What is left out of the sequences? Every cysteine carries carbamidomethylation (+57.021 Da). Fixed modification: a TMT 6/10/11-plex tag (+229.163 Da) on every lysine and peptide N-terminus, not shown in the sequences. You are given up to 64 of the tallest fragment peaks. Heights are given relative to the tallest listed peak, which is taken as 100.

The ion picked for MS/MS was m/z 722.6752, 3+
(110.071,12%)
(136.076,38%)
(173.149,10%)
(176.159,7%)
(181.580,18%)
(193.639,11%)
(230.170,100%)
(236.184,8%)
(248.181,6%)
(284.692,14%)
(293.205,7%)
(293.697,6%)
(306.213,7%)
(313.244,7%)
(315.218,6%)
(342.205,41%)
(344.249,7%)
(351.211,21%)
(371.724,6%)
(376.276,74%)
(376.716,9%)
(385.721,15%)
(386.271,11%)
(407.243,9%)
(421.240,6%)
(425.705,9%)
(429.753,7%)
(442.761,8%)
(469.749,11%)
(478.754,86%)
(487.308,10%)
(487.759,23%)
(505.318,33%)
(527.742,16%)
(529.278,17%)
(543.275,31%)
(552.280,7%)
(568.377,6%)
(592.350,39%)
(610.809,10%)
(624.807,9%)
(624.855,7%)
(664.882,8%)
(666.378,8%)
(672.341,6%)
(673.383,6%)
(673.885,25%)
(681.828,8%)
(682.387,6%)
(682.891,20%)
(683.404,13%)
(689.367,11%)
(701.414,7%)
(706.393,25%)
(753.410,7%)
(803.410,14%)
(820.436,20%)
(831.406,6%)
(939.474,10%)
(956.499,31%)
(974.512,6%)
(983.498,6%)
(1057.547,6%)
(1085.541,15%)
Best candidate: RISDS[Phospho]ADEYNNSEK
Certainty: 60%
Runners-up: RIS[Phospho]DSADEYNNSEK (40%)
These differ only in where the modification sits.
Fragment ions, taking the likeliest candidate: y1 (376.276); y2 (505.318); y3 (592.350); y4 (706.393); y5 (820.436); y6 (983.498); b1 (386.271); b1^2+ (193.639); b3^2+ (293.697); b4 (701.414); b4^2+ (351.211); b7^2+ (527.742); y2-H2O (487.308); y4-NH3 (689.367); y5-NH3 (803.410); b3-H2O (568.377); b3-H2O^2+ (284.692); b4-H2O (683.404); b4-H2O^2+ (342.205); b5-H3PO4^2+ (385.721); b5-H2O^2+ (425.705); b6-H3PO4^2+ (421.240); b7-H3PO4 (956.499); b7-H3PO4^2+ (478.754); b8-H3PO4 (1085.541); b8-H3PO4^2+ (543.275); b9-H3PO4^2+ (624.807); b10-H3PO4^2+ (681.828); immonium Y (136.076); intact tag (230.170)

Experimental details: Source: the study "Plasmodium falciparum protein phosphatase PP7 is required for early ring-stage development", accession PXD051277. Source species: Plasmodium falciparum 3D7. Sample details: strain: 3D7 DiCre PP7-HA:loxP; material: schizonts (saponin-lysed parasite pellet); medium: RPMI 1640 with Albumax II in human erythrocytes; extract: SMOAC phosphopeptide enrichment, basic reversed-phase fractionation; tmt channels: vehicle (DMSO) vs rapamycin-induced PP7 disruption, 5 each; fraction: fraction 4. The digest was prepared with trypsin. Acquired on Orbitrap Eclipse with HCD.